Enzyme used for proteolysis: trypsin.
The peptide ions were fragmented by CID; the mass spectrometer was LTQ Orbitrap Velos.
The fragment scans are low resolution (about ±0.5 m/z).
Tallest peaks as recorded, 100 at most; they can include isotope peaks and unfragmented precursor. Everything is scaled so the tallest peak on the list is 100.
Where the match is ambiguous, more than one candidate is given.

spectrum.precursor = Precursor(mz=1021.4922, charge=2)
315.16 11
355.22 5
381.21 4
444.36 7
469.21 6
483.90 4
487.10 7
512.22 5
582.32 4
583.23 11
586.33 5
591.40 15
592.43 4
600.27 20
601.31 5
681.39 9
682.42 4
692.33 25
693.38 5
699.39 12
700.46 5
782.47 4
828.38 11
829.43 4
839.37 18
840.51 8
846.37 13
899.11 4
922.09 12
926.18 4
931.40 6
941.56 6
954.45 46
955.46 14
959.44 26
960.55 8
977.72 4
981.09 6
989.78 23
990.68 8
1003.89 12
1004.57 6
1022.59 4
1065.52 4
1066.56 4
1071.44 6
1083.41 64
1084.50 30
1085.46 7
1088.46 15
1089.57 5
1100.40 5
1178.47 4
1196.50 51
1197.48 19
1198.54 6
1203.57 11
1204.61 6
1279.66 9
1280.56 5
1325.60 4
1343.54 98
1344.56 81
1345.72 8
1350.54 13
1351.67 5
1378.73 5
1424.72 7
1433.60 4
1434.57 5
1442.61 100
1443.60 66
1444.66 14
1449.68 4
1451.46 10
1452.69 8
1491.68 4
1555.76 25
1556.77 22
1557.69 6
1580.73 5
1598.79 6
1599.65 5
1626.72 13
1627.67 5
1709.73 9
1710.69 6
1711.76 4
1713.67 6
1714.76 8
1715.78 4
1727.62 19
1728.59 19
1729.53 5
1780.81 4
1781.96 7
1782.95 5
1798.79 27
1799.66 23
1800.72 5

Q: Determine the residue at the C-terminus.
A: That is lysine (K).

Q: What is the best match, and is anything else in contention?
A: AQESAIVM[+15.9949]LEDFTFEAPK (near certain)

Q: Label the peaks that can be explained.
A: 315.16 y(3), 591.40 y(5), 692.33 y(6), 839.37 y(7), 954.45 y(8), 1083.41 y(9), 1196.50 y(10), 1343.54 y(11), 1442.61 y(12), 1555.76 y(13), 1626.72 y(14), 922.09 y(16)^2, 487.10 b(5), 600.27 b(6), 699.39 b(7), 846.37 b(8), 959.44 b(9), 1088.46 b(10), 1203.57 b(11), 1350.54 b(12), 1598.79 b(14), 1727.62 b(15), 1798.79 b(16), 1065.52 y(9)-18, 1178.47 y(10)-18, 1325.60 y(11)-18, 1424.72 y(12)-18, 469.21 b(5)-18, 582.32 b(6)-18, 583.23 b(6)-17, 681.39 b(7)-18, 828.38 b(8)-18, 941.56 b(9)-18, 1071.44 b(10)-17, 1433.60 b(13)-18, 1434.57 b(13)-17, 1580.73 b(14)-18, 1709.73 b(15)-18, 1780.81 b(16)-18, 931.40 a(9), 592.43 y(5) 13C, 601.31 b(6) 13C, 693.38 y(6) 13C, 700.46 b(7) 13C, 840.51 y(7) 13C, 955.46 y(8) 13C, 960.55 b(9) 13C, 1084.50 y(9) 13C, 1089.57 b(10) 13C, 1197.48 y(10) 13C, 1204.61 b(11) 13C, 1344.56 y(11) 13C, 1351.67 b(12) 13C, 1443.60 y(12) 13C, 1556.77 y(13) 13C, 1599.65 b(14) 13C, 1627.67 y(14) 13C, 1728.59 b(15) 13C, 1799.66 b(16) 13C